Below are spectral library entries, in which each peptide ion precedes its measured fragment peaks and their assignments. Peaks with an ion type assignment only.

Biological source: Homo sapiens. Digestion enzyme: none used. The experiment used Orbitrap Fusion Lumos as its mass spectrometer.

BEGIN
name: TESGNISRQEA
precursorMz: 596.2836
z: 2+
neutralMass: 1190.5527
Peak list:
mz 201.088 I 3 label y2-H2O, mz 203.104 I 26 label a2, mz 231.099 I 24 label b2, mz 259.105 I 2 label SGN internal, mz 318.131 I 3 label b3, mz 329.147 I 1 label y3-H2O, mz 357.142 I 1 label b4-H2O, mz 471.185 I 2 label b5-H2O,
mz 472.169 I 4 label b5-NH3, mz 489.196 I 2 label b5, mz 501.244 I 2 label SRQE internal, mz 503.260 I 4 label y4, mz 572.281 I 1 label y5-H2O, mz 573.265 I 2 label y5-NH3, mz 574.286 I 1 label a6, mz 584.270 I 1 label b6-H2O,
mz 585.254 I 1 label b6-NH3, mz 590.292 I 30 label y5, mz 602.281 I 3 label b6, mz 703.377 I 13 label y6, mz 800.394 I 1 label y7-NH3, mz 817.420 I 10 label y7, mz 845.416 I 4 label b8, mz 857.416 I 1 label y8-NH3,
mz 874.442 I 21 label y8, mz 943.464 I 4 label y9-H2O, mz 944.450 I 6 label y9-NH3, mz 961.473 I 100 label y9, mz 973.473 I 5 label b9, mz 1072.506 I 2 label y10-H2O, mz 1074.522 I 1 label a10, mz 1084.506 I 2 label b10-H2O,
mz 1090.516 I 4 label y10, mz 1102.514 I 3 label b10, mz 1191.565 I 4 label prec
END
Match probability: 0.99

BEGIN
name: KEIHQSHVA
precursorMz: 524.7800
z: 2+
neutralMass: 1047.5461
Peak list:
mz 110.071 I 18 label imm H, mz 189.124 I 5 label y2, mz 240.134 I 3 label b2-H2O, mz 258.145 I 2 label b2, mz 371.231 I 2 label b3, mz 413.215 I 3 label y4, mz 421.718 I 4 label b7-H2O++, mz 471.741 I 4 label b8-NH3++,
mz 508.289 I 3 label b4, mz 541.274 I 7 label y5, mz 678.334 I 8 label y6, mz 723.380 I 3 label b6, mz 791.418 I 9 label y7, mz 832.444 I 19 label a7, mz 860.440 I 52 label b7, mz 920.462 I 4 label y8,
mz 931.512 I 27 label a8, mz 959.507 I 28 label b8, mz 1048.556 I 100 label prec
END
Match probability: 0.99

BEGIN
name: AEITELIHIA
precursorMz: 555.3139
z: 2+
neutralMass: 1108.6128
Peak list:
mz 102.055 I 7 label imm E, mz 110.072 I 11 label imm H, mz 173.093 I 59 label a2, mz 187.145 I 21 label IT-CO internal, mz 197.129 I 3 label IT-H2O internal, mz 201.088 I 87 label b2, mz 203.103 I 2 label TE-CO internal, mz 203.140 I 4 label y2,
mz 215.140 I 18 label IT internal, mz 223.156 I 6 label IH-CO internal, mz 231.098 I 5 label TE internal, mz 243.135 I 3 label EI internal, mz 251.151 I 20 label IH internal, mz 286.177 I 3 label a3, mz 314.172 I 11 label b3, mz 326.172 I 5 label EIT-H2O internal,
mz 340.199 I 53 label y3, mz 344.183 I 11 label EIT internal, mz 364.236 I 12 label LIH internal, mz 415.220 I 7 label b4, mz 453.284 I 14 label y4, mz 457.268 I 8 label ITEL internal, mz 477.320 I 6 label LIHI internal, mz 493.279 I 9 label ELIH internal,
mz 566.368 I 18 label y5, mz 677.402 I 4 label y6-H2O, mz 695.411 I 29 label y6, mz 796.459 I 100 label y7, mz 891.536 I 9 label y8-H2O, mz 909.544 I 55 label y8, mz 1020.574 I 2 label b9
END
Match probability: 0.99

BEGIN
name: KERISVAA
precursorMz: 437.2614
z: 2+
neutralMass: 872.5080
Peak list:
mz 102.055 I 9 label imm E, mz 161.093 I 31 label y2, mz 428.257 I 3 label prec-H2O++, mz 499.338 I 2 label a4, mz 527.332 I 6 label b4, mz 596.354 I 9 label b5-H2O, mz 597.337 I 24 label b5-NH3, mz 598.370 I 3 label y6-H2O,
mz 614.364 I 22 label b5, mz 616.379 I 6 label y6, mz 685.438 I 93 label a6, mz 695.422 I 13 label b6-H2O, mz 696.407 I 29 label b6-NH3, mz 713.433 I 81 label b6, mz 745.423 I 27 label y7, mz 756.476 I 48 label a7,
mz 766.459 I 6 label b7-H2O, mz 767.444 I 17 label b7-NH3, mz 784.471 I 68 label b7, mz 873.518 I 100 label prec
END
Match probability: 0.90
Competing matches: KEIRSVAA | 0.10